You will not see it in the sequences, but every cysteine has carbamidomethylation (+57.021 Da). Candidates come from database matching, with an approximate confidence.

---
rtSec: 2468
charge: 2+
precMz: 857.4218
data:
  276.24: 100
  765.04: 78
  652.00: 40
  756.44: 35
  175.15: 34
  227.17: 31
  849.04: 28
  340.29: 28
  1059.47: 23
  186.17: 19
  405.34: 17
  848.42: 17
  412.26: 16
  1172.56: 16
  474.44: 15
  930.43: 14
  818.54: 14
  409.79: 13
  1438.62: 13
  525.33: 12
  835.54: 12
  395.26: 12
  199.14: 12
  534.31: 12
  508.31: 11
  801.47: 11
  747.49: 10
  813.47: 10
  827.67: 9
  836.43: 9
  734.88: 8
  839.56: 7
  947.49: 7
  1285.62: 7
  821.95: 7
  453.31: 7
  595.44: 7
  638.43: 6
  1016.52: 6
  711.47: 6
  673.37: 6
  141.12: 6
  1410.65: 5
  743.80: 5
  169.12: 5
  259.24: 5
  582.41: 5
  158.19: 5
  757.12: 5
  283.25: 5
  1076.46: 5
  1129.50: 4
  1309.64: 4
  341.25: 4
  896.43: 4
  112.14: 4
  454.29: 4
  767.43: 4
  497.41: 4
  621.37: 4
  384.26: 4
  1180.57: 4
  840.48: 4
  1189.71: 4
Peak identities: b2-NH3 at 169.12; y1 at 175.15; b2 at 186.17; y2-NH3 at 259.24; y2 at 276.24; b3 at 283.25; a4 at 384.26; b4-NH3 at 395.26; y3 at 405.34; b4 at 412.26; y7^2 at 474.44; a5 at 497.41; b5-NH3 at 508.31; b5 at 525.33; y4 at 534.31; y9^2 at 595.44; b6-NH3 at 621.37; b6 at 638.43; y10^2 at 652.00; y5-NH3 at 673.37; y12^2 at 765.04; b7 at 767.43; y6-NH3 at 801.47; y6 at 818.54; y13^2 at 821.95; precursor-H2O^2 at 848.42; b8 at 896.43; y7-NH3 at 930.43; y7 at 947.49; y8-NH3 at 1059.47; y8 at 1076.46; y9-NH3 at 1172.56; b10 at 1180.57; y9 at 1189.71; y10-NH3 at 1285.62; b11 at 1309.64; a12 at 1410.65; b12 at 1438.62
Proposed peptide: ANPELLEEQREETR
Estimated probability: 99%
Chemical formula: C70H116N22O28; Error: -2.3 ppm; Matched intensity: 67%; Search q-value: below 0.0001; Observed mass: 1712.829 Da

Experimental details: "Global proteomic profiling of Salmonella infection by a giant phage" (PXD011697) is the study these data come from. Conditions of this sample: organism: Salmonella enterica serovar Typhimurium; material: cells; medium: M9CA medium with glucose. Protein digestion was performed with trypsin. MS used: Orbitrap Fusion Lumos. MS2 resolution: low (0.5 m/z tolerance).